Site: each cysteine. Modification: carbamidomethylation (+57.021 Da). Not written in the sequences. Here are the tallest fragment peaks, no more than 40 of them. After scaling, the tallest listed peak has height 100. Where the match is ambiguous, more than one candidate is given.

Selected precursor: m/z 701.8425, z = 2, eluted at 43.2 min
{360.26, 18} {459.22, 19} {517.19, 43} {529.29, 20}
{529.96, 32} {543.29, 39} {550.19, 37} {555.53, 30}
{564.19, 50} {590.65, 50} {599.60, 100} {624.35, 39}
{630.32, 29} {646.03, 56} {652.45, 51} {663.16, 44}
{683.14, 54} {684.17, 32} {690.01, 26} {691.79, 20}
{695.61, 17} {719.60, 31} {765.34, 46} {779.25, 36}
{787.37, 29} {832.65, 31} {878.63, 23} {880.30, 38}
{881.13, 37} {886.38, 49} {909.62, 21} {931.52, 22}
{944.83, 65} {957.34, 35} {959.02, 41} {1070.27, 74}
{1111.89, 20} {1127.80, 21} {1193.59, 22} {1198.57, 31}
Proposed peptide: NSHDAVYVALGAW
Conf.: 99%
Molecular formula: C64H91N17O19
Calculated monoisotopic mass: 1401.6677 Da
Precursor error: +1.9 ppm
Backbone bonds with an ion: 7 of 12
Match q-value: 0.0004
Cleavage: one end was not made by the enzyme
Order taken from the database: N1-A5, G11-A12
Fragment ions:
- y5, 517.19
- b6, 624.35
- y7, 779.25
- b7, 787.37
- y8, 878.63
- b8, 886.38
- y9-H2O, 931.52
- b9, 957.34
- b10, 1070.27
- b12, 1198.57

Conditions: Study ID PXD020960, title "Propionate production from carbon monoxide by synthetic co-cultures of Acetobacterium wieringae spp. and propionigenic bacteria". Species in the dataset: Acetobacterium wieringae and Anaerotignum neopropionicum DSM 3847. Sample conditions: strain: Acetobacterium wieringae strain JM + Anaerotignum neopropionicum DSM 3847; material: cell pellet; treatment: carbon monoxide with 20 mM acetate; medium: basal medium with 1 mM formate, 0.1 g/L yeast extract, 20 mM acetate, CO/N2/CO2 (50:30:20) headspace; time: day 15; extract: SDS lysate, in-gel trypsin digest; fraction: gel slice 1. Cleaved with trypsin. Spectra were acquired by CID fragmentation; the instrument was LTQ Orbitrap. Expect fragment mass errors of up to 0.5 m/z.